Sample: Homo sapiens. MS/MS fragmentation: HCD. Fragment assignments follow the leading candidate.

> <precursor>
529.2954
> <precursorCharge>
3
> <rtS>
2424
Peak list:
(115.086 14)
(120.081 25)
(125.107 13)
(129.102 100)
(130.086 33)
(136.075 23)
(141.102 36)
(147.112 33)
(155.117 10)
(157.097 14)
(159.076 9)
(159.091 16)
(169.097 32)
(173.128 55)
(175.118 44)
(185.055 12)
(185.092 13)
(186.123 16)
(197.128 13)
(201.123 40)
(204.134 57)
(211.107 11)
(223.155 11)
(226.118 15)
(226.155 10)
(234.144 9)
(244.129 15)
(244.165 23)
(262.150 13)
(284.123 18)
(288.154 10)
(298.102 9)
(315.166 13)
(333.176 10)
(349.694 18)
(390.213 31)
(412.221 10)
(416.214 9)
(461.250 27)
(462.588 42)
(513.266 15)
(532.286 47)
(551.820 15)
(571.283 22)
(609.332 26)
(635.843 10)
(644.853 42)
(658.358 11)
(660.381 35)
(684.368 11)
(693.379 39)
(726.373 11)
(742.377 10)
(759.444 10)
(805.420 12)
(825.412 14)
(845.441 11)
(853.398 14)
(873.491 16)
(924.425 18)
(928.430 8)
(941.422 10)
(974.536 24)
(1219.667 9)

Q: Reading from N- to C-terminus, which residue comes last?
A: Lysine [K].

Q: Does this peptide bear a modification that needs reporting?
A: No, none to report.

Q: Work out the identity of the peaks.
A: y1-H2O 129.10; y1-NH3 130.09; int. PA-CO 141.10; y1 147.11; int. SP-CO 157.10; immonium W 159.09; int. PA 169.10; a2 173.13; int. SP 185.09; y2-H2O 186.12; b2 201.12; y2 204.13; int. DK 244.13; int. PAD 284.12; int. ADK 315.17; y3 390.21; int. PADK 412.22; int. ADKT 416.21; y4 461.25; y13+++ 462.59; int. PADKT 513.27; y5 532.29; y10++ 551.82; y11++ 609.33; y12-H2O++ 635.84; y12++ 644.85; y6 660.38; y13-H2O++ 684.37; y13++ 693.38; y7 759.44; y8 873.49; y9 974.54

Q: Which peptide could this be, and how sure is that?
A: LSPADKTNVKAAWGK
Estimated probability: 99%
Next best: -